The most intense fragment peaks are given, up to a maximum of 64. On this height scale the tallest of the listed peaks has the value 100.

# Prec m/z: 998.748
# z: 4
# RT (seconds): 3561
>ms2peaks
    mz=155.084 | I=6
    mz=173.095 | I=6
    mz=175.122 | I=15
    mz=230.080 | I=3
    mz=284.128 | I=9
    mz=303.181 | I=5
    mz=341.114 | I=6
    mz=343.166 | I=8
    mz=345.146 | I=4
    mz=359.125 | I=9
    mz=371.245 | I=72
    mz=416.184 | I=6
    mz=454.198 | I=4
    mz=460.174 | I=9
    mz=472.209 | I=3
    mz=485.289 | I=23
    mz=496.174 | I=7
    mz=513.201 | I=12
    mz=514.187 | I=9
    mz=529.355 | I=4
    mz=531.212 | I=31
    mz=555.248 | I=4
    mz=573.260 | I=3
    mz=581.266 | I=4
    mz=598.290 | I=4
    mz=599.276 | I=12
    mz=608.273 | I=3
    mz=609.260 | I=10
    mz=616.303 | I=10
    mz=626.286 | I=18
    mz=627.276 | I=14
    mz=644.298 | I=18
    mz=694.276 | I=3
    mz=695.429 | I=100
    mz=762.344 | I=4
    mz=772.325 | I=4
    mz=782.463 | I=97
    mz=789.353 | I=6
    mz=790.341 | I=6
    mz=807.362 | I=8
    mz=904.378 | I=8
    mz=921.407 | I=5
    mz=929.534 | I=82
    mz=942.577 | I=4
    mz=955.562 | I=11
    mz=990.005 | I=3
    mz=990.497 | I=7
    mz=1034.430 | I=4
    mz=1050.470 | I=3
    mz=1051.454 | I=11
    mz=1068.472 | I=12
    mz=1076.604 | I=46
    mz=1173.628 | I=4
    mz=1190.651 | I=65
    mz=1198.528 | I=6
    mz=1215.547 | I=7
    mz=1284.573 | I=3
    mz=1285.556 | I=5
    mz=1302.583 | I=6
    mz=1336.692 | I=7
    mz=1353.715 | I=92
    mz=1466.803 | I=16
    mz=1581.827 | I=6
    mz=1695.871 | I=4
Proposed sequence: (+43.01)-VQSTTGHC(+57.02)VHMRGLPYKATENDIYNFFSPLNPVR, probability 0.90
Chemical formula: C176H267N51O52S2 | Bonds covered: 12 of 33 | From protein: Heterogeneous nuclear ribonucleoprotein F (HNRNPF, P52597) | Location: 283-316 | Taxon: Homo sapiens
Explained peaks:
- y1, 175.122
- y3, 371.245
- y4, 485.289
- y6, 695.429
- y7, 782.463
- y8, 929.534
- y9, 1076.604
- y10, 1190.651
- y11, 1353.715
- y12, 1466.803
- y13, 1581.827
- y14, 1695.871
- y10-NH3, 1173.628
- y11-NH3, 1336.692
- y17-H2O++, 990.005
- y17-NH3++, 990.497
- int AT-H2O, 155.084
- int AT, 173.095
- int ND, 230.080
- int END-H2O, 341.114
- int NDI, 343.166
- int TEN, 345.146
- int END, 359.125
- int ATEN, 416.184
- int TEND, 460.174
- int ENDI, 472.209

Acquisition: The sample was obtained from Homo sapiens. Tandem mass spectra were obtained by HCD.